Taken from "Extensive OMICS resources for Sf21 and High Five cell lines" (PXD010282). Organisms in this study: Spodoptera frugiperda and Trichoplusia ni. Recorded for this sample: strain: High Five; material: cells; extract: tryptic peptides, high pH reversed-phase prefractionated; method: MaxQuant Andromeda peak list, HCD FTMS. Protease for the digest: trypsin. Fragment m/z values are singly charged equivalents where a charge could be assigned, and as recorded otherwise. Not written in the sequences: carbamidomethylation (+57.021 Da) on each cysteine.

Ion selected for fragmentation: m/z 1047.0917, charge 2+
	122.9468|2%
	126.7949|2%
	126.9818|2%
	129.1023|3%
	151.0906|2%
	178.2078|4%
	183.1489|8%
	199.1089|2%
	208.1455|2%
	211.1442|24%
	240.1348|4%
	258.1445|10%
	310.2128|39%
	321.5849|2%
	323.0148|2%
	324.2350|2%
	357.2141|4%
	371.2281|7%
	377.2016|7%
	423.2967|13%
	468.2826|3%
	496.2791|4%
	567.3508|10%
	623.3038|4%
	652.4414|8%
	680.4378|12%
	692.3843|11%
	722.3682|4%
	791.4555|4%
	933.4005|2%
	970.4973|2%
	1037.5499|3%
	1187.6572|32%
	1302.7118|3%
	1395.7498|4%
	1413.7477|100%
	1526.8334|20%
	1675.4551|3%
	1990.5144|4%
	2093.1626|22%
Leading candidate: KEPLVLPEPEGIVTTLTEK - very likely, 90%
Modified residues: none; Molecular formula: C95H161N21O31; Precursor mass error: +1.0 ppm; Intensity explained: 84%; Bonds covered: 8 of 18; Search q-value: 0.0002; Protein match: Protein held out wings isoform X1 (LOC113496871, A0A7E5VUM9); Position in protein: 60-78; Organism: Trichoplusia ni; Neutral mass: 2092.169 Da
Matched peaks: 129.1023 y1-H2O | 183.1489 int. PL-CO | 211.1442 int. PL | 240.1348 b2-H2O | 258.1445 b2 | 310.2128 int. PLV | 371.2281 int. GIVT | 377.2016 y3 | 423.2967 int. PLVL | 468.2826 b4 | 496.2791 int. PEGIV | 567.3508 b5 | 623.3038 int. PEPEGI | 652.4414 a6 | 680.4378 b6 | 692.3843 y6 | 791.4555 y7 | 1187.6572 y11 | 1302.7118 b12 | 1395.7498 y13-H2O | 1413.7477 y13 | 1526.8334 y14